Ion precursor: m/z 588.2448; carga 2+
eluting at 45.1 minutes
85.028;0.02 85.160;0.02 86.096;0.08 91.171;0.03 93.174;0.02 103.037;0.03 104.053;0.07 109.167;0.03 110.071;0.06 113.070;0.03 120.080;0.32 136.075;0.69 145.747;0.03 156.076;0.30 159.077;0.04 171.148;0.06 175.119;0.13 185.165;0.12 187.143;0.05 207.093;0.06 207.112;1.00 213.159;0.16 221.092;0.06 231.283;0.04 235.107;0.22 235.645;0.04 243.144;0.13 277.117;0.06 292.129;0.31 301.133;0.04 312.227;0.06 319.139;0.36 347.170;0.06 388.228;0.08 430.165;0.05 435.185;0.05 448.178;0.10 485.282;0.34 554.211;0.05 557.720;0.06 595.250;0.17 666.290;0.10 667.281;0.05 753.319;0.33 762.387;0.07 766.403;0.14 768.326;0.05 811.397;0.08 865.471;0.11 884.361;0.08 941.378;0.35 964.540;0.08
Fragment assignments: 104.053 is imm M | 110.071 is imm H | 120.080 is imm F | 136.075 is imm Y | 156.076 is y1 | 159.077 is internal SA | 207.112 is a2 | 221.092 is internal YG | 235.107 is b2 | 277.117 is internal FE | 292.129 is b3 | 319.139 is y2 | 435.185 is internal SAFE | 448.178 is y3 | 595.250 is y4 | 666.290 is y5 | 753.319 is y6 | 884.361 is y7 | 941.378 is y8
Ranking:
* AYGMSAFEYH (secure)
Mods: none
Chemical formula: C54H70N12O16S
Calculated monoisotopic mass: 1174.4753 Da
Error: -0.3 ppm
Share of listed intensity explained: 66%
Backbone bonds with an ion: 8 of 9
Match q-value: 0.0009
Stretches of unproven order: A1-Y2

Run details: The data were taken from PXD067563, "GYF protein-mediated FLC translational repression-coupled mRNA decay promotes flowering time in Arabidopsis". The biological material was derived from Arabidopsis thaliana. Proteolysis was carried out with trypsin. Tandem mass spectra were obtained on Orbitrap Eclipse by means of HCD fragmentation.